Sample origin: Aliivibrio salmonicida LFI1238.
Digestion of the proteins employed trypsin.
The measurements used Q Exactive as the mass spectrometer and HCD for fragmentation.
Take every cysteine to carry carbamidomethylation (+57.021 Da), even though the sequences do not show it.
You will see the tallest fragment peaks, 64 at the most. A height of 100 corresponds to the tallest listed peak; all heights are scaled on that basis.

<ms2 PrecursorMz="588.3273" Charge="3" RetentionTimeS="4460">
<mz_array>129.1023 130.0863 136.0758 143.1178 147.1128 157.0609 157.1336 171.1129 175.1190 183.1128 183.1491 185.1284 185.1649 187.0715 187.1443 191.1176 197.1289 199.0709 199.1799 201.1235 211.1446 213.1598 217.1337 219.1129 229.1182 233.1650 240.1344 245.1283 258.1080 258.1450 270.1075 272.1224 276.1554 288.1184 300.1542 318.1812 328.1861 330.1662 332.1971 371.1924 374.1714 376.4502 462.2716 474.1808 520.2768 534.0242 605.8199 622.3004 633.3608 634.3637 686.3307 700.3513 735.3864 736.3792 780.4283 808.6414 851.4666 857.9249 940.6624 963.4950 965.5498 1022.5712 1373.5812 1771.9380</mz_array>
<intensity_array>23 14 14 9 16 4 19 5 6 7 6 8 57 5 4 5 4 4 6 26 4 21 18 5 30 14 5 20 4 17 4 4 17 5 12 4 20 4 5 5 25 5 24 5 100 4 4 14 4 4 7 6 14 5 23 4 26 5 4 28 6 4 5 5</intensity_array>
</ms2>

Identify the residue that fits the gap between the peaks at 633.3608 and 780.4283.
The gap is 147.0675, which matches phenylalanine (F), residue mass 147.0684.

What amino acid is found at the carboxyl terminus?
Lysine (K).

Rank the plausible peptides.
IDAATDLVLAFLPFEK (high)

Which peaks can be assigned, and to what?
  147.11 y(1)
  276.16 y(2)
  520.28 y(4)
  633.36 y(5)
  780.43 y(6)
  851.47 y(7)
  229.12 b(2)
  300.15 b(3)
  371.19 b(4)
  700.35 b(7)
  129.10 y(1)-H2O
  130.09 y(1)-NH3
  258.15 y(2)-H2O
  201.12 a(2)
  258.11 int. DAA
  270.11 int. ATD-H2O
  288.12 int. ATD
  328.19 int. DLV
  330.17 int. TDL
  332.20 int. LAF
  374.17 int. PFE

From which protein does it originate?
Lipid-A-disaccharide synthase (lpxB, B6EJW7), residues 134 to 149.

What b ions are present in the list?
b2, b3, b4 and b7.

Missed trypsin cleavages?
Zero missed sites.